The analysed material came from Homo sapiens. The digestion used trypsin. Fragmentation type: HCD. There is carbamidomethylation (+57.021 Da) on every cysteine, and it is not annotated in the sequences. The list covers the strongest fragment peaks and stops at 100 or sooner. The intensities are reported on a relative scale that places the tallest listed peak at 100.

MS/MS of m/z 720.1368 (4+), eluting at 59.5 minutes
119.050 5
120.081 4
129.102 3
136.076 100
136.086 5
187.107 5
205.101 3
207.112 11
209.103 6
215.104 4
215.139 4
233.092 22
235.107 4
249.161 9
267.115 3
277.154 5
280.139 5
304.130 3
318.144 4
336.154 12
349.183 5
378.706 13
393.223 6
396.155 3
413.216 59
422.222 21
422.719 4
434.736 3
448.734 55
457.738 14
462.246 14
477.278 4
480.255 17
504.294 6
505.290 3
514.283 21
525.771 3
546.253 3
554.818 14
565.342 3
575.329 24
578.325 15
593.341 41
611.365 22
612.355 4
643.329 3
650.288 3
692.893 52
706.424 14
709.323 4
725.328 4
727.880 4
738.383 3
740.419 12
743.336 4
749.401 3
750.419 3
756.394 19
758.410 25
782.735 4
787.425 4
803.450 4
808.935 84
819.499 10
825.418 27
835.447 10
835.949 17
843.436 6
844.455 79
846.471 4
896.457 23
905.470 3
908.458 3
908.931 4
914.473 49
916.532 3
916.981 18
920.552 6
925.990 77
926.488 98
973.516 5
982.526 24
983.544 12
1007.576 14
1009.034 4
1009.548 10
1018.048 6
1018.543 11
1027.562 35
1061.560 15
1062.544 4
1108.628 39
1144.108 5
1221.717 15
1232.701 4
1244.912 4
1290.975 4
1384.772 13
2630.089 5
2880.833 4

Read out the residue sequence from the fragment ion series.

At charge 4+, a precursor m/z of 720.1368 gives a neutral mass of 2876.518 Da.

y ladder, starting at 19.018 for water plus a proton, read from the C-terminus:
y ion 349.183: +330.165 = a gap that this step does not resolve
y ion 477.278: +128.095 = K
y ion 578.325: +101.047 = T
y ion 706.424: +128.099 = K
y ion 819.499: +113.075 = L/I
y ion 920.552: +101.053 = T
y ion 1007.576: +87.024 = S
y ion 1108.628: +101.052 = T
y ion 1221.717: +113.089 = L/I
y ion 1384.772: +163.055 = Y
From the last y ion up to MH+: 1492.75 = a gap that this step does not resolve

b series, reading in from the N-terminus, initial value a proton (1.007):
b2 209.103: +208.096 = a mass that would fit A + H
b3 280.139: +71.036 = A
b4 393.223: +113.084 = L/I
b5 480.255: +87.032 = S
b6 593.341: +113.086 = L/I
b7 756.394: +163.053 = Y
b8 843.436: +87.042 = S
b9 914.473: +71.037 = A
b10 1027.562: +113.089 = L/I

Across the two ladders, b 1027.562 to the complement of y 1384.772: 466.20 = a gap that this step does not resolve

From these steps alone: [gap 208.096]ALSLYSAL[gap 466.20]YLTSTLKTK[gap 330.165]. Read L as L or I.

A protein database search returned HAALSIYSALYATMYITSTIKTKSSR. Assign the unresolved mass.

- HA: calculated 208.096, observed 208.096
- YATM: calculated 466.189, observed 466.20
- SSR: calculated 330.165, observed 330.165
Its calculated mass is 2876.511 Da, and the precursor gives 2876.518.

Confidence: very high, 99%
Peaks accounted for: 136.076 [imm(Y)] | 926.488 [y16²⁺+i] | 808.935 [y14²⁺] | 844.455 [y15²⁺] | 925.990 [y16²⁺] | 413.216 [b8-H2O²⁺] | 448.734 [b9-H2O²⁺] | 692.893 [y12²⁺] | 914.473 [b9] | 593.341 [b6] | 1108.628 [y10] | 1027.562 [b10] | 825.418 [b8-H2O] | 758.410 [y13²⁺] | 575.329 [b6-H2O] | 982.526 [y17²⁺] | 896.457 [b9-H2O] | 611.365 [y11²⁺] | 422.222 [b8²⁺] | 514.283 [b10²⁺] | 756.394 [b7] | 916.981 [y16-H2O²⁺] | 835.949 [y15-NH3²⁺] | 480.255 [b5] | 1221.717 [y11] | 578.325 [y5] | 1061.560 [y19²⁺] | 462.246 [b5-H2O] | 706.424 [y6] | 554.818 [y10²⁺] | 1007.576 [y9] | 457.738 [b9²⁺] | 1384.772 [y12] | 378.706 [b7²⁺] | 336.154 [internal YAT] | 1018.543 [y18²⁺+i] | 207.112 [internal YA-CO] | 1009.548 [b10-H2O] | 819.499 [y7] | 835.447 [y15-H2O²⁺] | 249.161 [internal IY-CO] | 393.223 [b4] | 920.552 [y8] | 504.294 [y9²⁺] | 843.436 [b8] | 209.103 [b2] | 1018.048 [y18²⁺] | 349.183 [y3] | 277.154 [internal IY] | 280.139 [b3] | 973.516 [y17-H2O²⁺] | 1009.034 [y18-H2O²⁺] | 235.107 [internal YA] | 215.139 [internal IT] | 318.144 [internal YAT-H2O] | 477.278 [y4] | 749.401 [y13-H2O²⁺] | 738.383 [b7-H2O] | 565.342 [a6] | 304.130 [internal ATM] | 396.155 [internal TMY]